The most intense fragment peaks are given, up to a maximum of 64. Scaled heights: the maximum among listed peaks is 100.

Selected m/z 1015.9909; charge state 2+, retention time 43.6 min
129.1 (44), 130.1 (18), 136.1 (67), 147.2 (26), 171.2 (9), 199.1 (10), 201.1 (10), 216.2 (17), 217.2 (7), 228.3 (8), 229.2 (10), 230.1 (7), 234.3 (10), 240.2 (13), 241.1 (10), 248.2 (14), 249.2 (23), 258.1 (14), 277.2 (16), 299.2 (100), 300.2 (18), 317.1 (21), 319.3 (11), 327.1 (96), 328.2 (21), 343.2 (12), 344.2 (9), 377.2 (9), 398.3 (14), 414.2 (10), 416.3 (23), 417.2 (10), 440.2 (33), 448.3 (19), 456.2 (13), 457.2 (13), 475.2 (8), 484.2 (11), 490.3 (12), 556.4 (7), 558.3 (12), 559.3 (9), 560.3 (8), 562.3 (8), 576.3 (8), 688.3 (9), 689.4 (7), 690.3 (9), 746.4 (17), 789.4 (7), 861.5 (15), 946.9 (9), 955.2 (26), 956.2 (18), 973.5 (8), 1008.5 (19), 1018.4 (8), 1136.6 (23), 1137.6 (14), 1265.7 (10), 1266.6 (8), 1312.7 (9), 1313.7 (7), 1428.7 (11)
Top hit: YYIYYEKFDGLQEATK
Confidence: 0.99
Elemental formula: C97H135N19O29
Backbone bonds with an ion: 13 of 15
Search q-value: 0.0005
Precursor neutral mass: 2029.967 Da
Order taken from the database: G10-L11
Matched peaks: 299.2 a2, 327.1 b2, 129.1 y1-H2O, 440.2 b3, 147.2 y1, 1136.6 y10, 448.3 y4, 1008.5 y9, 746.4 y7, 861.5 y8, 1137.6 y10 M+1, 248.2 y2, 558.3 y5-H2O, 319.3 y3, 1428.7 y12, 1265.7 y11, 1266.6 y11 M+1, 576.3 y5

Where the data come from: Species sampled: Flavobacterium sp. 316. Experimental condition: strain: DSM2064 (UW101); treatment: phosphate replete; dose: 1.4 mM KH2PO4; medium: Minimal A medium with glucose. The proteins were cleaved with trypsin. Spectra were acquired on Orbitrap Fusion ETD. Fragments were measured at unit resolution, so match them within 0.5 m/z.